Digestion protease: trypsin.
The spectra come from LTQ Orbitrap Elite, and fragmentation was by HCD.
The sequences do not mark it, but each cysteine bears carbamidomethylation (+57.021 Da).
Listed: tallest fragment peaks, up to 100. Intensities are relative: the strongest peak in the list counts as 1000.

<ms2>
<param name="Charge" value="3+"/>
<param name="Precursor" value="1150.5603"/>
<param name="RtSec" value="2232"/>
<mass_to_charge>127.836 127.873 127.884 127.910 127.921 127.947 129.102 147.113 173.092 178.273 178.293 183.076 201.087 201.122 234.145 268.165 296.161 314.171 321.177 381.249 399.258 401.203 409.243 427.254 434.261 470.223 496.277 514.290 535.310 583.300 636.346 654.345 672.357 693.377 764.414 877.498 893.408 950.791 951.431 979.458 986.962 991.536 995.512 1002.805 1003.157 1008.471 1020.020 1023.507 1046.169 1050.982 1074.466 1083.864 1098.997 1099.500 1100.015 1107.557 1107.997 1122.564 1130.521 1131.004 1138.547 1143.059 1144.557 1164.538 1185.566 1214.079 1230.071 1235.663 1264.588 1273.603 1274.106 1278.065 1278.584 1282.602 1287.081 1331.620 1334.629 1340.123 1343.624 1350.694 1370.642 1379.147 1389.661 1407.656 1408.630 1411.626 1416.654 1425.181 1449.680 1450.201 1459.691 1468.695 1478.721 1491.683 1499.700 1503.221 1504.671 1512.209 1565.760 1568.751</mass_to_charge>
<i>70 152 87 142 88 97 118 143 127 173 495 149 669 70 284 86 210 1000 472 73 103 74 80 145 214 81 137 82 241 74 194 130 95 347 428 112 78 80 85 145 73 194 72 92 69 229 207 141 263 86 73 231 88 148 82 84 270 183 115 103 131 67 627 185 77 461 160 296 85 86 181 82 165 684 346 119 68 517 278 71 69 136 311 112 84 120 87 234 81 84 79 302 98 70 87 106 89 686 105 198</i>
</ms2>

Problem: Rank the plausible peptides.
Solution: EALLSSAVDHGSDEARFWQDLMNIAGTTLSSK
Conf.: 99%

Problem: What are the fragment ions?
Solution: 314.171 -> b3, 1512.209 -> y28^2, 1282.602 -> b13, 201.087 -> b2, 1144.557 -> precursor-18^3, 1340.123 -> y24^2, 321.177 -> y3, 1214.079 -> y22^2, 764.414 -> y8, 693.377 -> y7, 1287.081 -> b23^2, 1389.661 -> y25^2, 1468.695 -> y27^2, 1235.663 -> y12, 234.145 -> y2, 1343.624 -> b24^2, 1107.997 -> b20^2, 1046.169 -> y29^3, 535.310 -> y5, 1425.181 -> y26^2, 1083.864 -> y30^3, 434.261 -> y4, 296.161 -> b3-18, 1020.020 -> y18^2, 1568.751 -> y29^2, 636.346 -> y6, 991.536 -> y10, 1164.538 -> b21^2, 1122.564 -> y11, 1274.106 -> y23-17^2, 1278.584 -> b23-17^2, 1230.071 -> b22^2, 183.076 -> b2-18, 1099.500 -> b20-17^2, 427.254 -> b4, 147.113 -> y1, 1023.507 -> b10, 496.277 -> y10^2, 1379.147 -> b25^2, 654.345 -> b7-18, 173.092 -> a2, 1411.626 -> b14, 1331.620 -> y24-17^2, 129.102 -> y1-18, 1407.656 -> b26^2, 877.498 -> y9, 1503.221 -> y28-18^2, 399.258 -> a4, 672.357 -> b7, 1098.997 -> b20-18^2, 1499.700 -> b28-18^2, 1416.654 -> y26-17^2, 1273.603 -> y23-18^2, 1264.588 -> b13-18, 1278.065 -> b23-18^2, 514.290 -> b5, 1449.680 -> b27-17^2, 409.243 -> b4-18, 1459.691 -> y27-18^2, 893.408 -> b17^2, 1185.566 -> y21^2, 583.300 -> b6-18, 995.512 -> a10, 1350.694 -> y13, 201.122 -> internal-LS, 1370.642 -> b25-17^2, 1334.629 -> b24-18^2